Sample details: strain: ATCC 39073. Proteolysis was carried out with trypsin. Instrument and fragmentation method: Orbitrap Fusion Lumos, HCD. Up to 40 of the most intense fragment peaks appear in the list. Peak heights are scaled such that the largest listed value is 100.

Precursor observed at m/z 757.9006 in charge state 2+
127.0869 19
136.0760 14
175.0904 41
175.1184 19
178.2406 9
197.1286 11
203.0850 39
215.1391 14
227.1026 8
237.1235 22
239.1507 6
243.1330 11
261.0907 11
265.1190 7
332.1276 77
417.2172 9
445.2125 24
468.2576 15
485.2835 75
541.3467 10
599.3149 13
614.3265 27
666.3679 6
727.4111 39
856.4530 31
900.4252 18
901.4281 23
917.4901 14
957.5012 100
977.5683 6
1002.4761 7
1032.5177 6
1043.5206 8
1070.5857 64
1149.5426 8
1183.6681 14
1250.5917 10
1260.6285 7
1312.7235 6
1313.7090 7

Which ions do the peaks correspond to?
y1 +R (175.1184), y4 +PVN (485.2835), y5 +E (614.3265), y6 +L (727.4111), y7 +E (856.4530), y8 +T (957.5012), y9 +I (1070.5857), y10 +I (1183.6681), y11 +E (1312.7235), b2 +AM (203.0850), b3 +E (332.1276), b4 +I (445.2125), y4-NH3 (468.2576), a2 (175.0904), a4 (417.2172), internal PV (197.1286), internal IT (215.1391), internal EP (227.1026), internal EI (243.1330), internal ME (261.0907)

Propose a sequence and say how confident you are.
AMEIITELEPVNR
Chance of being right: 0.99

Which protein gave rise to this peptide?
Anthranilate synthase component 1 (trpE, Q2RIT4), residues 411 to 423; it is shared, with other genes numbering 1.

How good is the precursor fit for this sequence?
With a calculated m/z of 757.8978, the error comes to +3.7 ppm.